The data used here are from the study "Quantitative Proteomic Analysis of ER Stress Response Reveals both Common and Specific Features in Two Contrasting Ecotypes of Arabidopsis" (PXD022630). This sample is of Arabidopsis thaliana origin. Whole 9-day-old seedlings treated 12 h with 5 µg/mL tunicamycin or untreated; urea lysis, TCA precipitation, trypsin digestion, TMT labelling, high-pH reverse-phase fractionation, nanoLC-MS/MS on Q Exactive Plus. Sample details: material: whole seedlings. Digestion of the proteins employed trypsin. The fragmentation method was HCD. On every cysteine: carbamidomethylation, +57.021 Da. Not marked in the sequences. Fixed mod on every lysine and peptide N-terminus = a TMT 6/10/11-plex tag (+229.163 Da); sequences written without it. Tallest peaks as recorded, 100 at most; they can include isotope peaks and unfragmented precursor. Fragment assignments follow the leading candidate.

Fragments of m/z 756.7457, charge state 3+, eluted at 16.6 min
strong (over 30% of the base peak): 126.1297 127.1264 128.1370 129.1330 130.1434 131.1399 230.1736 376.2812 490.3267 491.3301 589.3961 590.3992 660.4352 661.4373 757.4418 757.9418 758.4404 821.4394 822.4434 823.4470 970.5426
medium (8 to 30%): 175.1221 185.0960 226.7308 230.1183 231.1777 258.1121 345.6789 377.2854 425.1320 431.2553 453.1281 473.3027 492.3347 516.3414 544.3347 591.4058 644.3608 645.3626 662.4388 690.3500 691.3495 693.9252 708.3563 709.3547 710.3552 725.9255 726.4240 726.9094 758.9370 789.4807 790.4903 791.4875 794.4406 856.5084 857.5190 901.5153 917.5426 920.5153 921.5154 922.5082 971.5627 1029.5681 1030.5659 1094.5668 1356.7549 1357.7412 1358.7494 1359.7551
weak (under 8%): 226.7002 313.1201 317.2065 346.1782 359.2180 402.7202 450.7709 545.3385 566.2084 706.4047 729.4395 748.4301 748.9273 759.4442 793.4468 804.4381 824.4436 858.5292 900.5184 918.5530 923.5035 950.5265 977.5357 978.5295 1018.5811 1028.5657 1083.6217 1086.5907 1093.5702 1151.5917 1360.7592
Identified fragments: y1 (376.2812); y2 (490.3267); y3 (589.3961); y4 (660.4352); y5 (789.4807); y6 (917.5426); y7 (1018.5811); b1 (359.2180); b4 (708.3563); b5 (821.4394); b6 (920.5153); b7 (977.5357); y2-NH3 (473.3027); y6-NH3 (900.5184); b4-CH4SO (644.3608); b4-H2O (690.3500); b5-CH4SO (757.4418); b6-CH4SO (856.5084); b8-CH4SO (1028.5657); a5 (793.4468); cleaved tag (230.1736); reporter ion (126.1297); reporter ion (127.1264); reporter ion (128.1370); reporter ion (129.1330); reporter ion (130.1434); reporter ion (131.1399); cleaved tag 13C (231.1777); y1 13C (377.2854); y2 13C (491.3301); y2 13C2 (492.3347); y3 13C (590.3992); y3 13C2 (591.4058); b4-CH4SO 13C (645.3626); y4 13C (661.4373); y4 13C2 (662.4388); b4-H2O 13C (691.3495); b4 13C (709.3547); b4 13C2 (710.3552); b5-CH4SO 13C (758.4404); b5-CH4SO 13C2 (759.4442); y5 13C (790.4903); y5 13C2 (791.4875); b5 13C (822.4434); b5 13C2 (823.4470); b5 13C3 (824.4436); b6-CH4SO 13C (857.5190); b6-CH4SO 13C2 (858.5292); y6 13C (918.5530); b7 13C (978.5295)
Best match: EM[Oxidation]TTIVGDGTTQEAVNK
Chance of being right: 99%
Formula: C89[13C]8H164N22[15N]2O35S
Monoisotopic mass: 2267.1721 Da
Share of listed intensity explained: 69%
Neutral mass: 2267.215 Da